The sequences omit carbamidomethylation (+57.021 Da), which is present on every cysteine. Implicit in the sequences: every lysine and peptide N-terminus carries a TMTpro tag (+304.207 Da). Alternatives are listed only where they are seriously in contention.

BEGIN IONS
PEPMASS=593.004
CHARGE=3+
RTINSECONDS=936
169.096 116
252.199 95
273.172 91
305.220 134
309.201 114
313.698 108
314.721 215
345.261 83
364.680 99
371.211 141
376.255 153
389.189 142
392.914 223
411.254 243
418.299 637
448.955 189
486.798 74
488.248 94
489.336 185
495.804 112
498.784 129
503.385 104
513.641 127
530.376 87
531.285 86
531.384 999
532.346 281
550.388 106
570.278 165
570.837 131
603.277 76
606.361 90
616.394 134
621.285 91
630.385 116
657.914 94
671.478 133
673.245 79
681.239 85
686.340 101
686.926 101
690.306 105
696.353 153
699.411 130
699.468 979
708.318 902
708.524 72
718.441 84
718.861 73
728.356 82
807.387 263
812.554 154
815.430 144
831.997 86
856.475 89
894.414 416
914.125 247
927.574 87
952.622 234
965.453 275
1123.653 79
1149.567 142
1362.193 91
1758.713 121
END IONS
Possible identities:
  LLPALASVPALPSDS with a sodium ion in place of a proton (+21.982 Da) (unlocalised), 90%
Protein match: Aminoacylase-1 (ACY1, Q03154)
Organism: Homo sapiens
Observed mass: 1775.990 Da
Peaks accounted for: 169.10: int. PA, 418.30: b1+, 503.39: a2+, 531.38: b2+, 603.28: int. PALPSD(na), 671.48: a4+, 690.31: y7-H2O+, 699.47: b4+, 708.32: y7+, 807.39: y8+, 812.55: b5+, 894.41: y9+, 952.62: b7-H2O+, 965.45: y10+, 1149.57: y12+

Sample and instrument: Sampled organism(s): Homo sapiens. Sample details: run type: fraction series; material: spinal cord tissue; extract: high-pH reversed-phase peptide fraction; fraction: 23. Proteins were proteolysed with trypsin. The fragmentation method was HCD, and the measurements were made on Orbitrap Astral.